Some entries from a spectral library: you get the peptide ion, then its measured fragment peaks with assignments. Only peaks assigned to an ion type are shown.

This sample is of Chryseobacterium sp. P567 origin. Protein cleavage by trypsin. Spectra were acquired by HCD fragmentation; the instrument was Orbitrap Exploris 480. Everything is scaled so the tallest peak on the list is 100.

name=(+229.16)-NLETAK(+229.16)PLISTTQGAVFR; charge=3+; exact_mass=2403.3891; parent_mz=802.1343
 Peak m/z     int %       ion
  120.081        12     imm F
  158.092         6   y1-NH3+
  175.119        37       y1+
  230.170        83 cleaved tag
  305.161        13   y2-NH3+
  316.218         6       a1+
  344.213        30       b1+
  429.302        10       a2+
  457.297        15       b2+
  549.310         8       y5+
  558.345       100      b6++
  586.340        26       b3+
  606.872         7      b7++
  663.413        38      b8++
  677.371         6       y6+
  687.387        14       b4+
  719.955        28      b9++
  758.425        16       b5+
  763.471        12     b10++
  778.419         9       y7+
  796.466        22 prec-NH3+++
  813.993         6     b11++
  823.992         9     y13++
  859.512         6     y14++
  864.521         6     b12++
  879.467        11       y8+
  910.035        12     y15++
  910.535        16 y15++ iso1
  957.059        12     b14++
  957.559        22 b14++ iso1
  966.498        40       y9+
  974.557        11     y16++
  975.059        15 y16++ iso1
  992.577        15     b15++
 1031.098         7     y17++
 1031.599        16 y17++ iso1
 1079.586        22      y10+
 1192.670         6      y11+
 1289.721        76      y12+
Est. probability: 99%

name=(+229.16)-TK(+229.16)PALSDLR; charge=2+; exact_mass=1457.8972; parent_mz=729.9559
 Peak m/z     int %       ion
  112.086         1 imm R-NH3
  158.092         1   y1-NH3+
  175.119        17       y1+
  230.170        16 cleaved tag
  271.176         4   y2-NH3+
  288.203       100       y2+
  331.217         3       b1+
  403.230         1       y3+
  485.327         2      b5++
  564.849         2      y8++
  586.358        13      b7++
  642.898         3      b8++
  660.480         5       a2+
  670.464         1   b2-H2O+
  688.475        14       b2+
  720.951         6 prec-H2O++
  721.443        17 prec-NH3++
  771.435         8       y7+
  856.559         2       b4+
  941.654         1       a5+
  969.649         3       b5+
 1056.676         2       b6+
 1128.692         3       y8+
 1153.698         2   b7-H2O+
 1171.707        60       b7+
Est. probability: 99%

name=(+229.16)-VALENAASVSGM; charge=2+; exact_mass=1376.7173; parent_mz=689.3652
 Peak m/z     int %       ion
  117.066         3 int. SG-CO
  141.066         2 int. AS-H2O
  145.061        10   int. SG
  150.058        39       y1+
  158.092         5 int. NA-CO
  159.076         8   int. AS
  159.113        13 int. SV-CO
  186.087         5   int. NA
  187.108        15   int. SV
  207.080        22       y2+
  226.082         5 int. EN-H2O
  230.170        12 cleaved tag
  244.093         8   int. EN
  256.129         5 int. SVS-H2O
  274.140         7  int. SVS
  294.112        19       y3+
  301.243         4       a1+
  329.238        12       b1+
  375.168         4   y4-H2O+
  400.276        23       b2+
  485.364         3       a3+
  513.359        50       b3+
  614.406         4       a4+
  642.402        71       b4+
  728.450         5       a5+
  738.437         3   b5-H2O+
  756.444       100       b5+
  799.487        10       a6+
  809.470         2   b6-H2O+
  810.458         2   b6-NH3+
  827.481        53       b6+
  870.524         4       a7+
  881.493         3   b7-NH3+
  898.518        37       b7+
  957.555         5       a8+
  967.540        73   b8-H2O+
  985.550        32       b8+
 1066.607         6   b9-H2O+
Est. probability: 99%

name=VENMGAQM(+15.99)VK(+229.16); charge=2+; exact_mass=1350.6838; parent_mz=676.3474
 Peak m/z     int %       ion
  201.123        27       a2+
  229.118        57       b2+
  230.170        35 cleaved tag
  303.113        15  int. NMG
  343.161        63       b3+
  374.150         6 int. NMGA
  376.276       100       y1+
  475.344        66       y2+
  558.382        52 y3-CH4SO+
  622.379        41       y3+
  686.439        43 y4-CH4SO+
  733.414        13   y4-NH3+
  750.439        34       y4+
  757.475        29 y5-CH4SO+
  814.497        79 y6-CH4SO+
  821.471        17       y5+
  878.494        43       y6+
  945.541        19 y7-CH4SO+
 1009.542         6       y7+
 1059.588        12 y8-CH4SO+
Est. probability: 99%

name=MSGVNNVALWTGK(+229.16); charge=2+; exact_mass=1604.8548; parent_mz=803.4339
 Peak m/z     int %       ion
  159.092         7     imm W
  201.069         7   b2-H2O+
  214.118         7   int. VN
  219.080         8       b2+
  229.093        19   int. NN
  230.170        78 cleaved tag
  258.091        14   b3-H2O+
  276.101        19       b3+
  328.161        12  int. VNN
  376.275        52       y1+
  433.297        55       y2+
  534.344        77       y3+
  586.230        16   b6-NH3+
  685.295         6   b7-NH3+
  702.416         6   y4-H2O+
  720.424       100       y4+
  833.506        64       y5+
  886.536         6   y6-H2O+
  904.543        95       y6+
 1003.610        21       y7+
 1117.646         8       y8+
 1231.700        10       y9+
Est. probability: 99%